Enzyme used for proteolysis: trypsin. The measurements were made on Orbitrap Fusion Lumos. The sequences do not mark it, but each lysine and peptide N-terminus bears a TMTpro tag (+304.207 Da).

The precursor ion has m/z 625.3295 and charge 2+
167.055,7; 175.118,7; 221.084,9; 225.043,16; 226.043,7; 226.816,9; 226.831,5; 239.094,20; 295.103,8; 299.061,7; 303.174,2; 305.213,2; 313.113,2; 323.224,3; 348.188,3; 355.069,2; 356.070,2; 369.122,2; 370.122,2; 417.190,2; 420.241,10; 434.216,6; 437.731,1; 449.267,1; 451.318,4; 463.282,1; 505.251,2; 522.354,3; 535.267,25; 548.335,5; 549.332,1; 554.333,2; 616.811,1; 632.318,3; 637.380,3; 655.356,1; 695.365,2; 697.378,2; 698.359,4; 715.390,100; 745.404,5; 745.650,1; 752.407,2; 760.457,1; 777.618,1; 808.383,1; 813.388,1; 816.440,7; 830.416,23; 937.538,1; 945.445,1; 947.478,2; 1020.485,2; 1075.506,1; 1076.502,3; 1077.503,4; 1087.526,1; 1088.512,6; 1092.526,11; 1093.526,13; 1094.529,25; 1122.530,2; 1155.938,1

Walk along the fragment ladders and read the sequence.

With a charge of 2+, the precursor at m/z 625.3295 amounts to 1248.644 Da as a neutral molecule.

Starting from water plus a proton (19.018), the y series reads from the C-terminus:
y1 175.118: +156.100 = R
y2 303.174: +128.056 = Q
y3 434.216: +131.042 = M
y4 505.251: +71.035 = A
y6 715.390: +210.139 = maybe L/I + P; order not shown
y7 830.416: +115.026 = D
From the final y ion to the whole peptide (MH+): 419.24 = a gap consistent with D, after taking off the terminal +304.21

Reading from the N-terminal end, the b series starts at a proton (1.007):
b1 420.241: +419.234 = a gap consistent with D, after taking off the terminal +304.21
b2 535.267: +115.026 = D
b3 632.318: +97.051 = P
b4 745.404: +113.086 = L/I
b5 816.440: +71.036 = A
b6 947.478: +131.038 = M
What is left from the last b ion to MH+ less water: 284.16 = maybe Q + R; order not shown

That gives {419.234}DPLAMQR; these steps do not settle the rest. Mass does not tell L from I, so L stands for either.

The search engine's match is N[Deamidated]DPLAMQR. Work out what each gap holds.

419.234 = [TMTpro]-N[Deamidated] (calculated 419.234)
The whole peptide comes to 1248.646 Da, against 1248.644 measured.

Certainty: very high, 99%
Assignments: 175.118 = y1; 303.174 = y2; 305.213 = whole tag; 417.190 = y3-NH3; 420.241 = b1; 434.216 = y3; 505.251 = y4; 535.267 = b2; 616.811 = precursor-NH3++; 632.318 = b3; 698.359 = y6-NH3; 715.390 = y6; 745.404 = b4; 813.388 = y7-NH3; 816.440 = b5; 830.416 = y7; 947.478 = b6